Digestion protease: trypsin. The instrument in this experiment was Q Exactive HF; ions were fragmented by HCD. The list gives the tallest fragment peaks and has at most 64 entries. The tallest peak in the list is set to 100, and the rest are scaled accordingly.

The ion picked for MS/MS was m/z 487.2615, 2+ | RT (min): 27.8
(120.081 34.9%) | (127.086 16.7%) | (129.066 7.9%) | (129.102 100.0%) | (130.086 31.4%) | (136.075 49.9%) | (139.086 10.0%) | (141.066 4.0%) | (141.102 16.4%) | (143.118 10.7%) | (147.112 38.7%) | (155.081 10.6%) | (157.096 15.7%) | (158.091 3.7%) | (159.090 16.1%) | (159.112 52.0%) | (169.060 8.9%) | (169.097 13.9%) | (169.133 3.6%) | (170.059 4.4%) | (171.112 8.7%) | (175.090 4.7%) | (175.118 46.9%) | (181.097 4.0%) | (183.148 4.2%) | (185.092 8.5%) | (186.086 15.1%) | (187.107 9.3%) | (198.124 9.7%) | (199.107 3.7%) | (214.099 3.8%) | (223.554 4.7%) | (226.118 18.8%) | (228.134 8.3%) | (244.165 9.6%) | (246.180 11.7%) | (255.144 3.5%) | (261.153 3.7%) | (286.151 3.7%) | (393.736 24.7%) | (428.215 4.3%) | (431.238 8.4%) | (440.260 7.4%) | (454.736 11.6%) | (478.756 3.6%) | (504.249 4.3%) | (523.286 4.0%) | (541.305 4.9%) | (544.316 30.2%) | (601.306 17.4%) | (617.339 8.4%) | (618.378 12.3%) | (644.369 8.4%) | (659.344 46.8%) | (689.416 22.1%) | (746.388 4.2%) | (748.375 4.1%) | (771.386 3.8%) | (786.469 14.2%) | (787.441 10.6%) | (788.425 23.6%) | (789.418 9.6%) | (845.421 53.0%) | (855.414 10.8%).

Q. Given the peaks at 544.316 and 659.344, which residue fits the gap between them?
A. Peak-to-peak difference 115.028; matches aspartate (D), residue mass 115.027.

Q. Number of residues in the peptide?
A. Number of residues: 7.

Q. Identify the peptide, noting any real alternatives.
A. KWDLQQR (prob. 0.98)

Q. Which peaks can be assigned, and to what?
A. y1-NH3 158.09, Imm-W 159.09, y1 175.12, y2-NH3 286.15, y3 431.24, y4 544.32, y5 659.34, y6 845.42

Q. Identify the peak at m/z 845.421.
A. You are looking at y6 at m/z 845.421, which corresponds to the last 6 residues (WDLQQR), charge 1+.

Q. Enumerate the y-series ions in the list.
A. y1, y3, y4, y5 and y6.